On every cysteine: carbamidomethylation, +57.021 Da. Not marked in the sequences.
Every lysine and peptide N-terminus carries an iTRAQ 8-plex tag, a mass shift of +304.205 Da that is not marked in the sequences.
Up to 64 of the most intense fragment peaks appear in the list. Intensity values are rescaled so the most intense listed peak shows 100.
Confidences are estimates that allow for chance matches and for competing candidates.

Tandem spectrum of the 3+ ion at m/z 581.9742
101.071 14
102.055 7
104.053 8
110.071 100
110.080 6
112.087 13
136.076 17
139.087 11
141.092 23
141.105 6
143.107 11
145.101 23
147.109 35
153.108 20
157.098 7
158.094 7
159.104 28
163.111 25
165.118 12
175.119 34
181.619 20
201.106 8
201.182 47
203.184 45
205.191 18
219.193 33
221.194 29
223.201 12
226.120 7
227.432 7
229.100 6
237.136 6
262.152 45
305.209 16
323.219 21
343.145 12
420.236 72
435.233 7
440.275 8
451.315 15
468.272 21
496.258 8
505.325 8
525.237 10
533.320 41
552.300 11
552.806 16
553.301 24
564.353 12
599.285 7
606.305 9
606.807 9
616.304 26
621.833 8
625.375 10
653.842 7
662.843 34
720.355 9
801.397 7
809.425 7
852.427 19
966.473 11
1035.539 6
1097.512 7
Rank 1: DLPMNPRPQESR
Confidence in the match: confident
Lower-ranked matches: nothing close
Calculated monoisotopic mass: 1742.9041 Da
Intensity explained: 34%
Measured neutral mass: 1742.901 Da
Order taken from the database: P3-N5, P6-R7, P8-E10
Peak labels:
- b1, 420.236
- y2, 262.152
- b2, 533.320
- y1, 175.119
- y11²⁺, 662.843
- y5, 616.304
- y7-NH3, 852.427
- immonium Q, 101.071
- immonium R-NH3, 112.087
- int(PMN), 343.145
- y8-NH3, 966.473
- y10²⁺ M+1, 606.807
- y10²⁺, 606.305
- immonium M, 104.053
- a2, 505.325
- immonium E, 102.055
- y9-NH3, 1097.512
- y5-NH3, 599.285
- y1-NH3, 158.094
- y7²⁺, 435.233
- y11-H2O²⁺, 653.842

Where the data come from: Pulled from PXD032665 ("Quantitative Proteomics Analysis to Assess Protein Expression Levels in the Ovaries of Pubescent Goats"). The biological material was derived from Capra hircus. The enzyme used for digestion was trypsin. Instrument = Q Exactive HF.